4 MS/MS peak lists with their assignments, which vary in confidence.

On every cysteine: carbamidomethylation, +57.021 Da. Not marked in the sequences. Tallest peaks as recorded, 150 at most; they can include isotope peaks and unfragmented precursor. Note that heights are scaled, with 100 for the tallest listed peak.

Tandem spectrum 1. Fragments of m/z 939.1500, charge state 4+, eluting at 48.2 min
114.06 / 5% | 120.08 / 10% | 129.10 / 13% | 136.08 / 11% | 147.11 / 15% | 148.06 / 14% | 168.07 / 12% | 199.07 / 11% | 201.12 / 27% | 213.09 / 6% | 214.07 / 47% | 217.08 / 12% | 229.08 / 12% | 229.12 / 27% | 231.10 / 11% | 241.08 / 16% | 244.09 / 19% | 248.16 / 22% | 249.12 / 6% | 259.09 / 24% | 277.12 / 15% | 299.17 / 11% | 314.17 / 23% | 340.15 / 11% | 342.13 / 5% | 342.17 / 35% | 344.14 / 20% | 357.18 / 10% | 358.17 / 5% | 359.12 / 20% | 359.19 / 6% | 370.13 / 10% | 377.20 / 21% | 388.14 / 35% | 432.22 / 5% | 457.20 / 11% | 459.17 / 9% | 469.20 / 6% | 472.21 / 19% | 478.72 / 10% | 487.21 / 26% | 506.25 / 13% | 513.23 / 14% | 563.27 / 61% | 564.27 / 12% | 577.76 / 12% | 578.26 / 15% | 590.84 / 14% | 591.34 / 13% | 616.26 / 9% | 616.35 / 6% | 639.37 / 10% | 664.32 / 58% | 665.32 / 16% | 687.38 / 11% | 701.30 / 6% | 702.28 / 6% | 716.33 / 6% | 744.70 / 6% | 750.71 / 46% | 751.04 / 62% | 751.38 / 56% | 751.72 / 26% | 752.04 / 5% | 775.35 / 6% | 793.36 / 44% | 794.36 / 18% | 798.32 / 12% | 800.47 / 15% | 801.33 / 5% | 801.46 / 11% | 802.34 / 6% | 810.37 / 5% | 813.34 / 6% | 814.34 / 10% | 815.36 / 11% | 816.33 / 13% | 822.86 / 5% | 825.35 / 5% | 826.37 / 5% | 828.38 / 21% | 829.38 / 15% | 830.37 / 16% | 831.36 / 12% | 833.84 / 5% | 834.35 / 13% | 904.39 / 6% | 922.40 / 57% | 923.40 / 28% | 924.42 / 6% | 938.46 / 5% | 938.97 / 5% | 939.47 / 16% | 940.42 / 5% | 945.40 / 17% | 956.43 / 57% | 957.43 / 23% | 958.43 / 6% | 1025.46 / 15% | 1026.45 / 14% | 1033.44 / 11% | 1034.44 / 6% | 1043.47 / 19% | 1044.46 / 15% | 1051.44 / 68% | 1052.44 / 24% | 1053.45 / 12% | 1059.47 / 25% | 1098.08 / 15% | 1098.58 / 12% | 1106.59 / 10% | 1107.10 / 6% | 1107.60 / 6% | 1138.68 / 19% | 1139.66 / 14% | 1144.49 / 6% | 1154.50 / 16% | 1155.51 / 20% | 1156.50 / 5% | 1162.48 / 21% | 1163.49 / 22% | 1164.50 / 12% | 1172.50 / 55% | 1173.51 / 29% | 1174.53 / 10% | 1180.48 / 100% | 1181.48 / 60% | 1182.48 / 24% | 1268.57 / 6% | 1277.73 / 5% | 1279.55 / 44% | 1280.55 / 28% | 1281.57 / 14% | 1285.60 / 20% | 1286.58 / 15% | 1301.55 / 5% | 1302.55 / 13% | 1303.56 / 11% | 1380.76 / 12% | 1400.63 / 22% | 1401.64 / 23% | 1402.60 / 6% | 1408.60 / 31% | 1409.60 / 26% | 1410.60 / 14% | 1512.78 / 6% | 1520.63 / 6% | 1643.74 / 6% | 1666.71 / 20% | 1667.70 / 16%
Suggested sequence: [+42.0106]-MADIDNKEQSELDQDLDDVEEVEEEETGEETK (strong, 90%)
Labelled peaks: {"129.10": "y1-H2O", "147.11": "y1", "248.16": "y2", "344.14": "int(DID)", "357.18": "int(LDQ)", "359.12": "int(DQD)", "359.19": "y3-H2O", "370.13": "int(EEE-H2O)", "377.20": "y3", "388.14": "int(EEE)", "459.17": "int(DLDD)", "472.21": "int(LDQD)", "487.21": "int(EEVE)", "506.25": "y4", "563.27": "y5", "564.27": "y5 iso1", "664.32": "y6", "665.32": "y6 iso1", "702.28": "b6", "775.35": "y7-H2O", "793.36": "y7", "794.36": "y7 iso1", "813.34": "b7-NH3", "830.37": "b7", "904.39": "y8-H2O", "922.40": "y8", "923.40": "y8 iso1", "1033.44": "y9-H2O", "1034.44": "y9-H2O iso1", "1051.44": "y9", "1052.44": "y9 iso1", "1053.45": "y9 iso2", "1156.50": "b10-H2O", "1162.48": "y10-H2O", "1163.49": "y10-H2O iso1", "1164.50": "y10-H2O iso2", "1180.48": "y10", "1181.48": "y10 iso1", "1182.48": "y10 iso2", "1279.55": "y11", "1280.55": "y11 iso1", "1281.57": "y11 iso2", "1408.60": "y12", "1409.60": "y12 iso1", "1410.60": "y12 iso2", "1520.63": "y13-NH3"}

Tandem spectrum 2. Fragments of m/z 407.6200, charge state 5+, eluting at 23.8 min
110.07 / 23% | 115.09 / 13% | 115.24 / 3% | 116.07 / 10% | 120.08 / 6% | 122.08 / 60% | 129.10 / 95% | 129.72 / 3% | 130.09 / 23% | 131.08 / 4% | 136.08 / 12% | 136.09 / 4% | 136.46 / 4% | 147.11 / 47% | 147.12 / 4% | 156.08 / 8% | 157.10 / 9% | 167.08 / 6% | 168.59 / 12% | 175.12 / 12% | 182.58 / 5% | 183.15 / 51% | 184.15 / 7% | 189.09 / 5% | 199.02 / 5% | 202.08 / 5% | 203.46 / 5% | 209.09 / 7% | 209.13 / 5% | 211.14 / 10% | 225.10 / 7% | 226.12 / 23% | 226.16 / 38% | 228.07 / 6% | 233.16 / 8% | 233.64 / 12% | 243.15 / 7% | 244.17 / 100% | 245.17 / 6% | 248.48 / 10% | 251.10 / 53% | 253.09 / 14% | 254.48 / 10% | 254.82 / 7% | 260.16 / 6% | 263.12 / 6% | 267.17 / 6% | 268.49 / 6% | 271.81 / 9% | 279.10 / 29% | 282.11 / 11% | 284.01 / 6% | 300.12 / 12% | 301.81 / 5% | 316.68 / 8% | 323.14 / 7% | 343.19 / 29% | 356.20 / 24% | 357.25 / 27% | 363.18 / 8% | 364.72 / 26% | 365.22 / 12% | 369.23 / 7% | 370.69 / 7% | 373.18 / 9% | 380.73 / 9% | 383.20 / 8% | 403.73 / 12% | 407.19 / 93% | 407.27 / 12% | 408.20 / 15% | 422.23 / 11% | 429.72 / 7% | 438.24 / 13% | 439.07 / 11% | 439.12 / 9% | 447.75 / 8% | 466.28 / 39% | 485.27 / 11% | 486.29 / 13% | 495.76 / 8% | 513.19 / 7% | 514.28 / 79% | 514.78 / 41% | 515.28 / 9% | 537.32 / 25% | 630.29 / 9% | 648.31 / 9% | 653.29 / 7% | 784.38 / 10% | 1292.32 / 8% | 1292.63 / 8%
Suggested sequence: KDHSKPISNPSDNKELPK (strong, 90%)
Labelled peaks: {"110.07": "immonium H", "129.10": "y1-H2O", "130.09": "y1-NH3", "147.11": "y1", "182.58": "b3-NH3++", "226.12": "b2-H2O", "226.16": "y2-H2O", "244.17": "y2", "245.17": "y2 iso1", "282.11": "int(PSD-H2O)", "300.12": "int(PSD)", "343.19": "y9+++", "356.20": "y6-NH3++", "357.25": "y3", "363.18": "b3-H2O", "364.72": "y6++", "365.22": "y6++ iso1", "403.73": "b7++", "422.23": "y7++", "438.24": "b8-H2O++", "485.27": "int(NKEL)", "486.29": "y4", "495.76": "b9-NH3++", "514.28": "y9++", "514.78": "y9++ iso1", "515.28": "y9++ iso2"}

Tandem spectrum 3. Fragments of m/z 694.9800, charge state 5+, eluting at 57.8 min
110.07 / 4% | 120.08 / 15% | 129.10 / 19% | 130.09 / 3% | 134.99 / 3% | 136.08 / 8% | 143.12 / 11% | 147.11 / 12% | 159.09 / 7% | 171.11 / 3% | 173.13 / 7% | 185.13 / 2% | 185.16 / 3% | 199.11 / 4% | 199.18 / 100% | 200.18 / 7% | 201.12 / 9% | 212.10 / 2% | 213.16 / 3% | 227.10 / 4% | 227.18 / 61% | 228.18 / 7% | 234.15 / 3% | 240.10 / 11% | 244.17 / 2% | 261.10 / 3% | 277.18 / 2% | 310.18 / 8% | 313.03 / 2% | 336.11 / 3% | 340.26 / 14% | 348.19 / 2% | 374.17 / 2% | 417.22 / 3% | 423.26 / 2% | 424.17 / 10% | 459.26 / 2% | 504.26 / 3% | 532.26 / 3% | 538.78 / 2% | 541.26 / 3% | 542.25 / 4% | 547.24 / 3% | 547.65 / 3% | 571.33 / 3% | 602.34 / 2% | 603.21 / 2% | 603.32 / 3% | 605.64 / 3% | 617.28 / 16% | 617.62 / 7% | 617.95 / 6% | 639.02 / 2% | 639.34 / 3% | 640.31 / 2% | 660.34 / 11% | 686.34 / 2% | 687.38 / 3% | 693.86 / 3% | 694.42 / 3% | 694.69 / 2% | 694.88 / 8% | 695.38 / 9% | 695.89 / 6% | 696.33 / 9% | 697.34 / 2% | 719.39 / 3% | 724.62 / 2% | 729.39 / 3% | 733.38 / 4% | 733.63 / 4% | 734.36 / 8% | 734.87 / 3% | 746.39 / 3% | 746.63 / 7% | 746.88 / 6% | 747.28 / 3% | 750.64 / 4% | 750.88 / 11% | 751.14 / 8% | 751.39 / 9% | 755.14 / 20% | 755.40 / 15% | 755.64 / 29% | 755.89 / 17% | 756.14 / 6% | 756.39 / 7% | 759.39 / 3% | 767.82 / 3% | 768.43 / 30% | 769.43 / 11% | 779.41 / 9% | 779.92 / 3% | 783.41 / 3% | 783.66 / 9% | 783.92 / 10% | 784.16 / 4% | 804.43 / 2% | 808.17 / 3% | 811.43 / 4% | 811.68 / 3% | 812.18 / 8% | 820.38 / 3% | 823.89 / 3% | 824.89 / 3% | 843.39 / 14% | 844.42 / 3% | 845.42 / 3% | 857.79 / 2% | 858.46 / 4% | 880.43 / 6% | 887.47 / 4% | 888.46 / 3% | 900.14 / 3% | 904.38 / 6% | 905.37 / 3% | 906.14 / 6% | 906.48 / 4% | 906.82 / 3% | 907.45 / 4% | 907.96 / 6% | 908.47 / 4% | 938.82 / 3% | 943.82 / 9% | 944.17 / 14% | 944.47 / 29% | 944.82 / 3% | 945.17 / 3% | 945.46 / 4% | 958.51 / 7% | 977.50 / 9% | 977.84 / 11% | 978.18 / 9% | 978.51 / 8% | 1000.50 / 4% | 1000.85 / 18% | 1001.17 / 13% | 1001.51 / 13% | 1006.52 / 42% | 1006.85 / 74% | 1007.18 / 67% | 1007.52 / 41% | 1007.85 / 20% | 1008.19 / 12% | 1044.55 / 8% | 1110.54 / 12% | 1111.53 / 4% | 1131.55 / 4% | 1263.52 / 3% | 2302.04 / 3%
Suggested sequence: LILISTNGSFIRLIDAFKGVVMHTFGGYANSK via the M+1 peak (moderate, 75%) / LILISTN[+0.9840]GSFIRLIDAFKGVVMHTFGGYANSK (very weak, 15%)
Labelled peaks under the best match: {"110.07": "immonium H", "120.08": "immonium F", "129.10": "y1-H2O", "130.09": "y1-NH3", "136.08": "immonium Y", "147.11": "y1", "199.18": "a2", "200.18": "a2 iso1", "227.18": "b2", "228.18": "b2 iso1", "234.15": "y2", "340.26": "b3", "348.19": "y3", "541.26": "y10++", "734.36": "y14++", "734.87": "y14++ iso1", "857.79": "y23+++", "907.45": "y17++", "943.82": "y26+++", "977.50": "y27+++", "977.84": "y27+++ iso1", "978.18": "y27+++ iso2", "978.51": "y27+++ iso3", "1006.52": "y28+++", "1006.85": "y28+++ iso1", "1007.18": "y28+++ iso2", "1007.52": "y28+++ iso3"}

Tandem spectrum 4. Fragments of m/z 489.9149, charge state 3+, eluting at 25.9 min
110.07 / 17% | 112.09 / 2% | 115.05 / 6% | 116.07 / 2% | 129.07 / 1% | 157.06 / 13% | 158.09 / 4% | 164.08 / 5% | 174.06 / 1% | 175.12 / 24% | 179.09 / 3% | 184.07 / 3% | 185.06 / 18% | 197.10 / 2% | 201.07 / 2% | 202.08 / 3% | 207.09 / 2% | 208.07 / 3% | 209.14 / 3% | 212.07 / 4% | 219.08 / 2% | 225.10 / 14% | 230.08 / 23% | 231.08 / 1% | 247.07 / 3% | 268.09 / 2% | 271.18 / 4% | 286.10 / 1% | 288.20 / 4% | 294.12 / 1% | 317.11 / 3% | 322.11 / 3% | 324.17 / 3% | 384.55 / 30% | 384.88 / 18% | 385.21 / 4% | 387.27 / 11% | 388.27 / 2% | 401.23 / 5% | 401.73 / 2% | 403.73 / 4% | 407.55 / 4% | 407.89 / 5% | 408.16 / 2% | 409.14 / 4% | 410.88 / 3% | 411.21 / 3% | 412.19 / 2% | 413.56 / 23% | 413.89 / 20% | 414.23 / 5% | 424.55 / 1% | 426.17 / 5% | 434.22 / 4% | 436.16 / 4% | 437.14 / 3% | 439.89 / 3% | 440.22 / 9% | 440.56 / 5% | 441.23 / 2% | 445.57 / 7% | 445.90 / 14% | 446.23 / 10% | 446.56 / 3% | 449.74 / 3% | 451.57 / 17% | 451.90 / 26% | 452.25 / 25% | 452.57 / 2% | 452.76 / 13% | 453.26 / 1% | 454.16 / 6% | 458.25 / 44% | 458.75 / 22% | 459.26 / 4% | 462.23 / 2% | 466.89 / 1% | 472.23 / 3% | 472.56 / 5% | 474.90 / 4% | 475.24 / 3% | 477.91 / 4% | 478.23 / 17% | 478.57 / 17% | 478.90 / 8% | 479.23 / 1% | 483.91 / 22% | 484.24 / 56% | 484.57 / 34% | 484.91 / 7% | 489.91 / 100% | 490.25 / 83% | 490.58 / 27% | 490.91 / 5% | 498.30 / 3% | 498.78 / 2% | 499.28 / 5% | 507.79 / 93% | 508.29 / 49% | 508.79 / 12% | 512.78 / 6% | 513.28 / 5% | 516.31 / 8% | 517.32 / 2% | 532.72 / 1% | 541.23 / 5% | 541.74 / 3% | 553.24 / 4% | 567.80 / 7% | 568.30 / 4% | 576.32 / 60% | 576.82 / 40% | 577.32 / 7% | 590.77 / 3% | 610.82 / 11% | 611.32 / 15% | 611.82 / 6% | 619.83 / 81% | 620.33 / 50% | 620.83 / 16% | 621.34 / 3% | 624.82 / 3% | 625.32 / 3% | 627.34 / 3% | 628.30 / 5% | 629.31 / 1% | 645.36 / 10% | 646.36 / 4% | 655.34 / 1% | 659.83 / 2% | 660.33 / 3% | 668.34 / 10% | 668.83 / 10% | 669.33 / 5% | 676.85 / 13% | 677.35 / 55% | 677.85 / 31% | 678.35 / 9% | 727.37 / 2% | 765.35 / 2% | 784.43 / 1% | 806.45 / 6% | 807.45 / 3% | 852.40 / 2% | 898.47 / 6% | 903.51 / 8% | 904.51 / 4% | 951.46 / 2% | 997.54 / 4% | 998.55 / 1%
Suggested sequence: NN[+0.9840]SHVNREEVIR (weak, 50%) / N[+0.9840]NSHVNREEVIR (weak, 45%)
Positional isomers that this scan does not fully resolve.
Labelled peaks under the best match: {"110.07": "immonium H", "112.09": "immonium R-NH3", "158.09": "y1-NH3", "175.12": "y1", "197.10": "int(SH-CO)", "202.08": "a2", "207.09": "int(SH-H2O)", "212.07": "b2-H2O", "225.10": "int(SH)", "230.08": "b2", "231.08": "b2 iso1", "271.18": "y2-NH3", "288.20": "y2", "317.11": "b3", "324.17": "int(SHV)", "384.55": "y9+++", "384.88": "y9+++ iso1", "385.21": "y9+++ iso2", "387.27": "y3", "388.27": "y3 iso1", "401.23": "y6++", "401.73": "y6++ iso1", "412.19": "b7++", "413.56": "y10+++", "413.89": "y10+++ iso1", "414.23": "y10+++ iso2", "426.17": "a4", "436.16": "b4-H2O", "437.14": "b4-NH3", "449.74": "y7-NH3++", "454.16": "b4", "458.25": "y7++", "458.75": "y7++ iso1", "459.26": "y7++ iso2", "483.91": "p-H2O+++", "484.24": "p-NH3+++", "484.57": "p-NH3+++ iso1", "484.91": "p-NH3+++ iso2", "489.91": "p+++", "490.25": "p+++ iso1", "490.58": "p+++ iso2", "490.91": "p+++ iso3", "498.30": "y4-H2O", "498.78": "y8-H2O++", "499.28": "y8-NH3++", "507.79": "y8++", "508.29": "y8++ iso1", "508.79": "y8++ iso2", "516.31": "y4", "517.32": "y4 iso1", "532.72": "b9-NH3++", "541.23": "b9++", "553.24": "b5", "567.80": "y9-NH3++", "568.30": "y9-NH3++ iso1", "576.32": "y9++", "576.82": "y9++ iso1", "577.32": "y9++ iso2", "590.77": "b10++", "610.82": "y10-H2O++", "611.32": "y10-NH3++", "611.82": "y10-NH3++ iso1", "619.83": "y10++", "620.33": "y10++ iso1", "620.83": "y10++ iso2", "621.34": "y10++ iso3", "627.34": "y5-H2O", "645.36": "y5", "646.36": "y5 iso1", "668.34": "y11-H2O++", "668.83": "y11-NH3++", "669.33": "y11-NH3++ iso1", "677.35": "y11++", "677.85": "y11++ iso1", "678.35": "y11++ iso2", "784.43": "y6-NH3", "898.47": "y7-NH3", "997.54": "y8-NH3"}

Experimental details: The sample analysed here came from Homo sapiens. Proteins were subjected to digestion with trypsin. Acquired with HCD fragmentation.